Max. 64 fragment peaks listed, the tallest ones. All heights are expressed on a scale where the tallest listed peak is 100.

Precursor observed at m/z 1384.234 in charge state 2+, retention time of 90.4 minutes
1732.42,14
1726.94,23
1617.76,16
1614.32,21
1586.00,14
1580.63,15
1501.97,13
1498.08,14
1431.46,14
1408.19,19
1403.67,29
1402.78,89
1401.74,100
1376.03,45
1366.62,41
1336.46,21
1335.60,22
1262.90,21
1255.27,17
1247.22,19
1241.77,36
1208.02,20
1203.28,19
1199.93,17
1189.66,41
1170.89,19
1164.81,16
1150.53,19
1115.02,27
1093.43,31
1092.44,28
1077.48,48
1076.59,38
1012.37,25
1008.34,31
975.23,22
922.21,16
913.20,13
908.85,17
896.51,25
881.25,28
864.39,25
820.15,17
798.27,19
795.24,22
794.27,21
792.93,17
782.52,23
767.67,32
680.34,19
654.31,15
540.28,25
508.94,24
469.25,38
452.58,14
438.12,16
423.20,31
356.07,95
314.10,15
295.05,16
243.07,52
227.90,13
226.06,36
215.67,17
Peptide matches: {"NQIIANNGSIQNVPDIPADLKELYK": "90%"}
Calculated monoisotopic mass: 2766.4552 Da
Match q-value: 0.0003
Marked peaks: y3 (423.20) | y5 (680.34) | y9 (1076.59) | y10 (1189.66) | y12 (1401.74) | y20(2+) (1115.02) | y21(2+) (1150.53) | b2 (243.07) | b3 (356.07) | b4 (469.25) | b5 (540.28) | b6 (654.31) | b13 (1366.62) | b2-17 (226.06) | precursor-17(2+) (1376.03) | y12 13C (1402.78)

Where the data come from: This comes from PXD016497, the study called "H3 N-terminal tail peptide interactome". The analysed material came from Xenopus laevis. Peptides were produced with trypsin as the protease. Instrument used: Orbitrap Fusion. Fragmentation used: HCD. Fragment tolerance: 0.5 m/z.